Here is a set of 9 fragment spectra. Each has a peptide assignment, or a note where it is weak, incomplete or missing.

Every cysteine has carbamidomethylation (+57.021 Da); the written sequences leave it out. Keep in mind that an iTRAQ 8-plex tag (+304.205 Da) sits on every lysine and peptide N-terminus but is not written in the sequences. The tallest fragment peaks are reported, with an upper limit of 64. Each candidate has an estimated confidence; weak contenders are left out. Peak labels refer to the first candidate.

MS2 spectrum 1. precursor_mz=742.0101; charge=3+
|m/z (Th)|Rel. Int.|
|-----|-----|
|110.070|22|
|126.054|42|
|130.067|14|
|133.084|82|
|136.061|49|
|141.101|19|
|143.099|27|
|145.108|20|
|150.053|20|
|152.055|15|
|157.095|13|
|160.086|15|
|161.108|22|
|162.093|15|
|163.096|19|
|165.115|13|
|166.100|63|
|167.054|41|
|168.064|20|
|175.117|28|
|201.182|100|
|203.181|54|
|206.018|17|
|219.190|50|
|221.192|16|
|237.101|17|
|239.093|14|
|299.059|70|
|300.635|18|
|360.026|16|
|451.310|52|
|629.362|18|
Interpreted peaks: none
Possible identities: no peptide assigned

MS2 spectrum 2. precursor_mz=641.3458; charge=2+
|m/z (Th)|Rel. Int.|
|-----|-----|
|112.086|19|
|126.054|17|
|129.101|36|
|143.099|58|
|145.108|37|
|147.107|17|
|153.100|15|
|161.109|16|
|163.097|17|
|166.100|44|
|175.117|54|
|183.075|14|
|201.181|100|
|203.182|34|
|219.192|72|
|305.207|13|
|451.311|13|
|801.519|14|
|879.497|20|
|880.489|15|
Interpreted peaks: none
Possible identities: no peptide assigned

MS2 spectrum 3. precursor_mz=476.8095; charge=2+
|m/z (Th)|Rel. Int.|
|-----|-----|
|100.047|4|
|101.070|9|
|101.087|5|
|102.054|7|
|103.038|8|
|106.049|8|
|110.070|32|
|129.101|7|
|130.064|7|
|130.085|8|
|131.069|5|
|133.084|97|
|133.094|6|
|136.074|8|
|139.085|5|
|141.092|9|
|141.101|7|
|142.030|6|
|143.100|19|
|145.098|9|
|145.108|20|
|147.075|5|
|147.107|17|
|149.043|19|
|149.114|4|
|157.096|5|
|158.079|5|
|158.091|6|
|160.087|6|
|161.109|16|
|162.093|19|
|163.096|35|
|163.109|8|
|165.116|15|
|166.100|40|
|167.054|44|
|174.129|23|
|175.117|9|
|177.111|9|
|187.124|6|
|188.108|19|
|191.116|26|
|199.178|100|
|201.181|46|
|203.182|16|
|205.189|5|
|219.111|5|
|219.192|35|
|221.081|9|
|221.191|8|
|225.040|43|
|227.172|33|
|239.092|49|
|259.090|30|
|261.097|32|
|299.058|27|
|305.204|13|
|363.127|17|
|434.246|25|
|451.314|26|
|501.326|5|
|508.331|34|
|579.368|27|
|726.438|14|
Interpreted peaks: none
Possible identities: no peptide assigned

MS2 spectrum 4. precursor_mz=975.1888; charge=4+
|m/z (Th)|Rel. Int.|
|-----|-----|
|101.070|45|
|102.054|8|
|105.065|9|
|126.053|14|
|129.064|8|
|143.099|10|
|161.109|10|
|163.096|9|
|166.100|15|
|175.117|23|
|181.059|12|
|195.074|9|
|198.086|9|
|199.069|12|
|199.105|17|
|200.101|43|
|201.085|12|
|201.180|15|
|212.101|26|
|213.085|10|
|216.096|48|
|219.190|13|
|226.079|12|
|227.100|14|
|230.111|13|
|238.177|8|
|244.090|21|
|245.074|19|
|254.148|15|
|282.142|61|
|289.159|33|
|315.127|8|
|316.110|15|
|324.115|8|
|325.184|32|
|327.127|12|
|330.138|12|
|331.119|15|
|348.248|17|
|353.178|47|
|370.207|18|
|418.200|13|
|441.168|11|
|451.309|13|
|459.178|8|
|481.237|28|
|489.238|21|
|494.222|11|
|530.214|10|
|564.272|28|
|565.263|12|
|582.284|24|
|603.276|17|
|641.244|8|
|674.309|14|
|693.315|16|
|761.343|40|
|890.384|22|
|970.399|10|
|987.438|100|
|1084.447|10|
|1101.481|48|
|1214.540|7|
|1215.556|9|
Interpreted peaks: none
Possible identities: none found

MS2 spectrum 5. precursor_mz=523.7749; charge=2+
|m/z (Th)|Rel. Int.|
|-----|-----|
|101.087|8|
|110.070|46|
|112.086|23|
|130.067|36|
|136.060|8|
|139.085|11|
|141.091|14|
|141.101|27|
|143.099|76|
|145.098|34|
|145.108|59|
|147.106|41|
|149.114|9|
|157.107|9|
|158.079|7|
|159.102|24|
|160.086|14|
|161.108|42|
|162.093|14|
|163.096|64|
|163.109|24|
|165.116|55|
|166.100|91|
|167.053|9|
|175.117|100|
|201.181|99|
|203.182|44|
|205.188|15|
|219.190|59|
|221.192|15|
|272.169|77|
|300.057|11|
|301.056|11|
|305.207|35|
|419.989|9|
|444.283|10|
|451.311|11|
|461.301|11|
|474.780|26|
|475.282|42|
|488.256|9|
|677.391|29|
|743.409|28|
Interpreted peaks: none
Possible identities: unidentified

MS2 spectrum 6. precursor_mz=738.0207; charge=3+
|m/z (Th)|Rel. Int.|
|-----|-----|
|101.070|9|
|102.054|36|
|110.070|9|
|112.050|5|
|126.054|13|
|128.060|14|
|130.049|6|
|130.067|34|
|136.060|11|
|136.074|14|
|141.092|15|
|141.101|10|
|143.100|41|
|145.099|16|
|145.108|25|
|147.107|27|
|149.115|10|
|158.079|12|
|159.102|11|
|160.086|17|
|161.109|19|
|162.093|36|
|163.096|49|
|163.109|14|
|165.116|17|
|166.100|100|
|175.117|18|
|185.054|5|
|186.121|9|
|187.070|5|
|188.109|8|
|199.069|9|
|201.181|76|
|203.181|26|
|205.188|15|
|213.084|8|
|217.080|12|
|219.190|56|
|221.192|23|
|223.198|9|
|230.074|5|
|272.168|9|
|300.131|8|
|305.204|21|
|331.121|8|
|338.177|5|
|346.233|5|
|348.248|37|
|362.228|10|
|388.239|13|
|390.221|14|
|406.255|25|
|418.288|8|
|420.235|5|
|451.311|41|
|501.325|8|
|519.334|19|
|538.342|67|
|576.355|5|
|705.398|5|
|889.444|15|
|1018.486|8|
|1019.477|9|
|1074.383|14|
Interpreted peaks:
y1+ +K: 451.31
y2+ +S: 538.34
b1+ +T: 406.26
b2+ +L: 519.33
b3+ +G: 576.36
b4+ +E: 705.40
b2-H2O+: 501.33
b6-H3PO4+: 889.44
b7-H3PO4+: 1018.49
E immonium: 102.05
Possible identities:
* TLGES(ph)DEETDNVSK 0.95
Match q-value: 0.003

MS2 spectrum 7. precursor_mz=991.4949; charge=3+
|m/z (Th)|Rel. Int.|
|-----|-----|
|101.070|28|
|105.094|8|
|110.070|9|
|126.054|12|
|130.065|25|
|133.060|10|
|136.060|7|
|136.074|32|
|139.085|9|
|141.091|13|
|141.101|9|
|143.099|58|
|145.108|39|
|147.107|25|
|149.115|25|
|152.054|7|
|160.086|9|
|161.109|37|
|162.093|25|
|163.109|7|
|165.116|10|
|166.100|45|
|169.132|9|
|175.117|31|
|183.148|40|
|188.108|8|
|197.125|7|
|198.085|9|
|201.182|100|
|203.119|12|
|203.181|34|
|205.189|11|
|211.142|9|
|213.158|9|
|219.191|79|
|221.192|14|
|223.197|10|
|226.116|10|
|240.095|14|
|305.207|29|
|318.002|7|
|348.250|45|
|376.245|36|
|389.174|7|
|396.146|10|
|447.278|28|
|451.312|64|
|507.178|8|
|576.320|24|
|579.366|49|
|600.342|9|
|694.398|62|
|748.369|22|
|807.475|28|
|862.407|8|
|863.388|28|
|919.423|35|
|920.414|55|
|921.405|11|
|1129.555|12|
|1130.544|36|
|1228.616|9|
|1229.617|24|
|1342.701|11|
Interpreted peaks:
y1+ +K: 451.31
y3+ +GA: 579.37
y4+ +D: 694.40
y5+ +L: 807.48
b1+ +A: 376.25
b2+ +A: 447.28
b3+ +E: 576.32
b6+ +GND: 862.41
b7+ +G: 919.42
b9+ +PI: 1129.56
a1+: 348.25
Q immonium: 101.07
whole tag: 305.21
Possible identities:
* AAEGNDGPIVLGQSS(ph)EQQLDGAK 0.45
* AAEGNDGPIVLGQS(ph)SEQQLDGAK 0.40

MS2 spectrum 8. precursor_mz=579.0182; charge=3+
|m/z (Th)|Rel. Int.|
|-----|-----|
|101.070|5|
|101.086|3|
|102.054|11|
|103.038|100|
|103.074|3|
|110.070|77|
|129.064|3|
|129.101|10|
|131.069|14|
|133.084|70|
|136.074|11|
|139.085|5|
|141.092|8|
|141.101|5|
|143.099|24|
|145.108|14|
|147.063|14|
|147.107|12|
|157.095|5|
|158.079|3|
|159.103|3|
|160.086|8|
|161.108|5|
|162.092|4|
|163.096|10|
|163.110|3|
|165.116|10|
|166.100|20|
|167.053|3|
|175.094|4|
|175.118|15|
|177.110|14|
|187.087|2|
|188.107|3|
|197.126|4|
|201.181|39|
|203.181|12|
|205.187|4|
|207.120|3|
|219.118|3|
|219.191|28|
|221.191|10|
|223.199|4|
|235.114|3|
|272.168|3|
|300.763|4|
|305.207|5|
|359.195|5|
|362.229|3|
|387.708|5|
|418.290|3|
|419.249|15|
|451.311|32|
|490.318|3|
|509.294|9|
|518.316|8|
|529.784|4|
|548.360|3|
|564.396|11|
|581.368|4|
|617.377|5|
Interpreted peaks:
y1+ +K: 451.31
y2+ +I: 564.40
b1+ +G: 362.23
b2+ +F: 509.29
b4++ +AH: 359.20
b5++ +G: 387.71
b8++ +VGQ: 529.78
Q immonium: 101.07
H immonium: 110.07
whole tag: 305.21
Possible identities:
* GFAHGVGQIIK 0.50

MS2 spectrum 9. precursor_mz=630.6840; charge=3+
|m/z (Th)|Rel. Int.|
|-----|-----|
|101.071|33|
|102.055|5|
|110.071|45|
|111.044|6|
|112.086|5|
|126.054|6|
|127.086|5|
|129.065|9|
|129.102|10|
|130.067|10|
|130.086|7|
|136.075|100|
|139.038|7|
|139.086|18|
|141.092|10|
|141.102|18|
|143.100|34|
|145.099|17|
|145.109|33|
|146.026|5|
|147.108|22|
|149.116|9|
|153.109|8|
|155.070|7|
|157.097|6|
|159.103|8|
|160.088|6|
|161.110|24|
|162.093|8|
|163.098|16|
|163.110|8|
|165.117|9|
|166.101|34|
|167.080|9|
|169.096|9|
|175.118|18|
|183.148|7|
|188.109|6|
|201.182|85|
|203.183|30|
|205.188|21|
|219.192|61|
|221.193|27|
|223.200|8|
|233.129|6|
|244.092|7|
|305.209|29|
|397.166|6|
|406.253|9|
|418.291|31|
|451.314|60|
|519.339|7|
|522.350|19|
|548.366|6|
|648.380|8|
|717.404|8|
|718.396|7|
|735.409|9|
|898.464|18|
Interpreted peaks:
y1+ +K: 451.31
y2+ +A: 522.35
b1+ +T: 406.25
b2+ +L: 519.34
b3+ +E: 648.38
b4+ +S: 735.41
b5+ +Y: 898.46
b4-H2O+: 717.40
Q immonium: 101.07
E immonium: 102.06
Y immonium: 136.08
whole tag: 305.21
Possible identities:
* TLESYVQDQAK 0.80

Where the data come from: The sample material stems from Drosophila melanogaster. The sample: material: male reproductive system (testis, accessory gland, ejaculatory duct, ejaculatory bulb); extract: TiO2 phosphopeptide enrichment; mixed conditions: Wolbachia wMel-infected and uninfected males, 3 replicates each. Proteins were cut into peptides with trypsin. Instrument = Q Exactive HF; fragmentation = HCD.